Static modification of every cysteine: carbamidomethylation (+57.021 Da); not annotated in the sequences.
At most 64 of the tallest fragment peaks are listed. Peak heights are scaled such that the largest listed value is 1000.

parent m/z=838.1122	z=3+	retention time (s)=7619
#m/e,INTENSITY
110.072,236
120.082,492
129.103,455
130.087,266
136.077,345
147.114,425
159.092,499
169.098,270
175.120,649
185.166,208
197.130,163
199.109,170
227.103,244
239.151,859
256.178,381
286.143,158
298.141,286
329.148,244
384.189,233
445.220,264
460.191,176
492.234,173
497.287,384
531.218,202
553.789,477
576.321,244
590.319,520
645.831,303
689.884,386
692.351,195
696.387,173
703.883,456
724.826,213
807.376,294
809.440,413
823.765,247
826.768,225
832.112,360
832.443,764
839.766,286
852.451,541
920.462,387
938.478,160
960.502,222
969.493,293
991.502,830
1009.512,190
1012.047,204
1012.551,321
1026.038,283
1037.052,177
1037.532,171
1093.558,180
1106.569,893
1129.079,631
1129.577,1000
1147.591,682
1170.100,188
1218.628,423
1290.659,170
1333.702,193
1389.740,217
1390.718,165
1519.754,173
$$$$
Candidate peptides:
1. VRAGGPGLERGEAGVPAEFSIWTR - 90%
PTMs: none; Calculated mass: 2511.2983 Da; From protein: Filamin-B (FLNB, O75369); Species: Homo sapiens
Ion assignments: imm(F) at 120.08; imm(W) at 159.09; int PA at 169.10; y1 at 175.12; int VP at 197.13; b2-NH3 at 239.15; b2 at 256.18; int PAE at 298.14; y3-NH3 at 445.22; b10(2+) at 497.29; y9(2+) at 553.79; b12(2+) at 590.32; b14-NH3(2+) at 645.83; b15(2+) at 703.88; y6 at 809.44; prec-H2O(3+) at 832.11; prec-NH3(3+) at 832.44; b18(2+) at 852.45; y7-H2O at 920.46; y7 at 938.48; b20-H2O(2+) at 960.50; b20(2+) at 969.49; y8-H2O at 991.50; y8 at 1009.51; b21(2+) at 1026.04; y21(2+) at 1093.56; y9 at 1106.57; y22(2+) at 1129.08; y22(2+)+i at 1129.58; b14-NH3 at 1290.66; y12 at 1333.70; b15-NH3 at 1389.74; y14 at 1519.75

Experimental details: The sample originates from Homo sapiens. Peptides were produced with trypsin as the protease. Precursor fragmentation: HCD.